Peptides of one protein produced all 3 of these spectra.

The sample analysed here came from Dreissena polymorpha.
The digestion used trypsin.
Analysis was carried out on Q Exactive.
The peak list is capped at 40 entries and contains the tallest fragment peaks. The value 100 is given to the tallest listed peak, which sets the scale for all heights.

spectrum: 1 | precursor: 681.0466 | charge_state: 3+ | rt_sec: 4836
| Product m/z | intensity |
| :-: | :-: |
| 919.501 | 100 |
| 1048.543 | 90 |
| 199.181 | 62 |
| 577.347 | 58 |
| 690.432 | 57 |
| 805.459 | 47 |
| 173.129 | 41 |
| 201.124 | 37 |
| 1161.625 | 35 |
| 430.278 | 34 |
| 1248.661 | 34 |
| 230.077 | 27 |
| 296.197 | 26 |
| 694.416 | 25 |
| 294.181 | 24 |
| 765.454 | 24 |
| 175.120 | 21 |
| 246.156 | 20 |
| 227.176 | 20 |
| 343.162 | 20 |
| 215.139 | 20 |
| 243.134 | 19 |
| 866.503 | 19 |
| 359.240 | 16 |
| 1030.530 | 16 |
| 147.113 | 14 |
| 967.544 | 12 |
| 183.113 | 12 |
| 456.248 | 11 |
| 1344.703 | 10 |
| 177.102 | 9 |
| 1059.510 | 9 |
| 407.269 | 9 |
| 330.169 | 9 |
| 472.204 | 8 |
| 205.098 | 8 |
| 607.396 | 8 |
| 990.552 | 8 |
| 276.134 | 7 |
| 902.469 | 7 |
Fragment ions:
- y1 +K, 147.113
- y2 +F, 294.181
- y3 +L, 407.269
- y6 +SSL, 694.416
- y7 +A, 765.454
- y8 +T, 866.503
- y9 +T, 967.544
- y12 +ETF, 1344.703
- b2 +II, 227.176
- b4 +DN, 456.248
- a2, 199.181
- internal IDN, 343.162
Call: IIDNIKETFTTASSLLFK
Confidence in the match: 99%

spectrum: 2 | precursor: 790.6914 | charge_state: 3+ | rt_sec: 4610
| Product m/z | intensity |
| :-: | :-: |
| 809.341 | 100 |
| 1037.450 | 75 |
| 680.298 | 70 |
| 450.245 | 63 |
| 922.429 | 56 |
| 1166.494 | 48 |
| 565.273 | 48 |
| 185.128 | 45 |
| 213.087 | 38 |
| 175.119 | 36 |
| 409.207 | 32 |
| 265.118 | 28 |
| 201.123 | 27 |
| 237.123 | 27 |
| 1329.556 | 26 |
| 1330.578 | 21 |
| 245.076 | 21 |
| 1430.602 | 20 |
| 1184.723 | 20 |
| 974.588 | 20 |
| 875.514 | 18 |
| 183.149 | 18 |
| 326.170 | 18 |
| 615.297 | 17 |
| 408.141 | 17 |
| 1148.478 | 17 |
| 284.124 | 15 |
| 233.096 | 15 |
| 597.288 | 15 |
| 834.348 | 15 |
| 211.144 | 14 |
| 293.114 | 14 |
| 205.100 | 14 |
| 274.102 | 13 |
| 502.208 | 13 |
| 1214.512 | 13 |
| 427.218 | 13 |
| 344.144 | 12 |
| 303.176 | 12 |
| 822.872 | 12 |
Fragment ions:
- y1 +R, 175.119
- y2 +Q, 303.176
- y3 +F, 450.245
- y4 +D, 565.273
- y5 +D, 680.298
- y6 +E, 809.341
- y7 +L, 922.429
- y8 +D, 1037.450
- y9 +E, 1166.494
- y10 +Y, 1329.556
- y11 +T, 1430.602
- b2 +AI, 185.128
- b6, 615.297
- y9-H2O, 1148.478
- b6-H2O, 597.288
- internal PD, 213.087
- internal TY-CO, 237.123
- internal ED, 245.076
- internal TY, 265.118
- internal YE, 293.114
- internal PDI, 326.170
- internal YED, 408.141
- internal PDIT, 427.218
Call: AIATEEPDITYEDLEDDFQR
Confidence in the match: 99%

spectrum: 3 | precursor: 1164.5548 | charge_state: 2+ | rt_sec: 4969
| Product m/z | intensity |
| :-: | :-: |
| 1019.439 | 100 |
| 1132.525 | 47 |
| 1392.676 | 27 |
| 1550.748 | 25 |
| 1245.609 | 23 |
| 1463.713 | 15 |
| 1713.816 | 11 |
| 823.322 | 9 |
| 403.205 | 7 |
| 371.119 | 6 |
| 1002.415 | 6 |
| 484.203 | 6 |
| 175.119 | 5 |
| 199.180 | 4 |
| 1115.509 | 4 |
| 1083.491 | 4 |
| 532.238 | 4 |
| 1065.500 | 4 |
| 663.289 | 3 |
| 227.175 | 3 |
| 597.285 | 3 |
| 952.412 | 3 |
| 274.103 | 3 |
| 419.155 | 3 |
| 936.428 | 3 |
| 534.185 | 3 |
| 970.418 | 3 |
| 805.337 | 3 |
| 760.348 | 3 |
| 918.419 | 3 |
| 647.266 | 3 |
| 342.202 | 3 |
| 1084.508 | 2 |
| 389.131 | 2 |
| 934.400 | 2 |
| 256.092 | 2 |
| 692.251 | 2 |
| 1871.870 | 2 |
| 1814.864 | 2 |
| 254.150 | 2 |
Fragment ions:
- y1 +R, 175.119
- y3 +NN, 403.205
- y5 +ME, 663.289
- y6 +C[Carbamidomethyl], 823.322
- y8 +PV, 1019.439
- y9 +L, 1132.525
- y10 +I, 1245.609
- y11 +F, 1392.676
- y12 +A, 1463.713
- y13 +S, 1550.748
- y14 +Y, 1713.816
- y15 +T, 1814.864
- y16 +G, 1871.870
- b2 +IL, 227.175
- b3 +D, 342.202
- b9, 936.428
- b10 +F, 1083.491
- y8-NH3, 1002.415
- y9-NH3, 1115.509
- b6-H2O, 597.285
- b7-H2O, 760.348
- b9-H2O, 918.419
- b10-H2O, 1065.500
- a2, 199.180
- internal DGT-H2O, 256.092
- internal DGT, 274.103
- internal DDGT, 389.131
Call: ILDDGTYSAFILPVC[Carbamidomethyl]MENNR
Confidence in the match: 99%

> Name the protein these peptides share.
VWFA domain-containing protein (DPMN_143807, A0A9D4JKC9).

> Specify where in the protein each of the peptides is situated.
IIDNIKETFTTASSLLFK (43-60), ILDDGTYSAFILPVCMENNR (651-670), AIATEEPDITYEDLEDDFQR (693-712).

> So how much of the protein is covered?
They account for 58 of the protein's 908 residues (6%).